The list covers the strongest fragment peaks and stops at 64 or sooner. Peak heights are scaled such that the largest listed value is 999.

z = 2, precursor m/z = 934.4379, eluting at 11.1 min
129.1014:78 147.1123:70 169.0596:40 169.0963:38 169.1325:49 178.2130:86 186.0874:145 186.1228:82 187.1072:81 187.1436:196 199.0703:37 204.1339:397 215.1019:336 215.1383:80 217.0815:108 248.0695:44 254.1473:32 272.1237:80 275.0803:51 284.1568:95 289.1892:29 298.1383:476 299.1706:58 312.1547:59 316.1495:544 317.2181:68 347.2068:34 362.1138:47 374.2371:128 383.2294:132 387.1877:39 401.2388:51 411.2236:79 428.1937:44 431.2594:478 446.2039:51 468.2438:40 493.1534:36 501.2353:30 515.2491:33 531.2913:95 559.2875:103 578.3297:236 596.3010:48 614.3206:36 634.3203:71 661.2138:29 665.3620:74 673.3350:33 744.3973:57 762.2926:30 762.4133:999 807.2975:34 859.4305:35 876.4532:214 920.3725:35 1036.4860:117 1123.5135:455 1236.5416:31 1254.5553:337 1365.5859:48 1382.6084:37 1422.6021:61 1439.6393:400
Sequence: VDTIGQMSC[Carbamidomethyl]NPSFGGIGK (99%)
Theoretical neutral mass: 1866.8604 Da | Share of listed intensity explained: 86% | Cleavages seen: 16 of 17 | Order taken from the database: V1-D2
Fragment assignments: [(129.10, "y1-H2O"), (147.11, "y1"), (186.09, "internal-GQ"), (186.12, "y2-H2O"), (187.11, "a2"), (187.14, "internal-TI-CO"), (199.07, "internal-DT-H2O"), (204.13, "y2"), (215.10, "b2"), (215.14, "internal-TI"), (217.08, "internal-DT"), (248.07, "internal-SC[Carbamidomethyl]"), (275.08, "internal-C[Carbamidomethyl]N"), (298.14, "b3-H2O"), (299.17, "internal-IGQ"), (316.15, "b3"), (317.22, "y3"), (362.11, "internal-SC[Carbamidomethyl]N"), (374.24, "y4"), (387.19, "internal-DTIG"), (411.22, "b4-H2O"), (431.26, "y5"), (446.20, "internal-NPSF"), (468.24, "b5-H2O"), (493.15, "internal-MSC[Carbamidomethyl]N"), (559.29, "internal-PSFGGI"), (578.33, "y6"), (596.30, "b6-H2O"), (614.32, "b6"), (665.36, "y7"), (744.40, "y8-H2O"), (762.41, "y8"), (859.43, "y9-NH3"), (876.45, "y9"), (1036.49, "y10"), (1123.51, "y11"), (1236.54, "y12-H2O"), (1254.56, "y12"), (1365.59, "y13-NH3"), (1382.61, "y13"), (1422.60, "y14-NH3"), (1439.64, "y14")]

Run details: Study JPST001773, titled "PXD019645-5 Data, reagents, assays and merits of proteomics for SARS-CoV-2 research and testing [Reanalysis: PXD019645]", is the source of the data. The digestion used trypsin. MS instrument: Orbitrap Fusion Lumos.